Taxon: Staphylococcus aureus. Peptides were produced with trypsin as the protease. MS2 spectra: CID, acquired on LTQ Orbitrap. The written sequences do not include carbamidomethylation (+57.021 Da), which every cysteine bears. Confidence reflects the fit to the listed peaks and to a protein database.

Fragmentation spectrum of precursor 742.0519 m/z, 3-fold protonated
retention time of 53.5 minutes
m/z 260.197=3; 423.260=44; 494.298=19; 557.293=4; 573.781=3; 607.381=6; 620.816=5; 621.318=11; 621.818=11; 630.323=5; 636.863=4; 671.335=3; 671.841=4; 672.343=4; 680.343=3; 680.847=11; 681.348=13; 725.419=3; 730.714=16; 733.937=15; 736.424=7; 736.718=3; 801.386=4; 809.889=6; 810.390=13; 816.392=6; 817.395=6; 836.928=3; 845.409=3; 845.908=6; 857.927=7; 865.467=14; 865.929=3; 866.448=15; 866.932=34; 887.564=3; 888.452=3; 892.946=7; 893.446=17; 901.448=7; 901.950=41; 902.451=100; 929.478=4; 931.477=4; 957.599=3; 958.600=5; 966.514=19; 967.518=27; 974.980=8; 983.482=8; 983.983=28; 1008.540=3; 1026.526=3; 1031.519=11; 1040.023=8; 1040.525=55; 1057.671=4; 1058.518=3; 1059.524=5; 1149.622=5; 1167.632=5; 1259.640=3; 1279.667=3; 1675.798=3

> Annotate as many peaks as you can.
260.197 [y2], 423.260 [y3], 494.298 [y4], 557.293 [b5], 607.381 [y5], 620.816 [b11-H2O²⁺], 671.335 [b12-H2O²⁺], 671.841 [b12-H2O²⁺ 13C], 672.343 [b12-H2O²⁺ 13C2], 680.343 [b12²⁺], 736.424 [y6], 816.392 [b7], 865.467 [y7], 865.929 [b15²⁺], 901.448 [b16²⁺], 929.478 [b8], 966.514 [y8], 1040.023 [y18-NH3²⁺], 1058.518 [b9]

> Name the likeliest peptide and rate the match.
KADLEMQIESLTEELAYLK
Est. probability: 0.99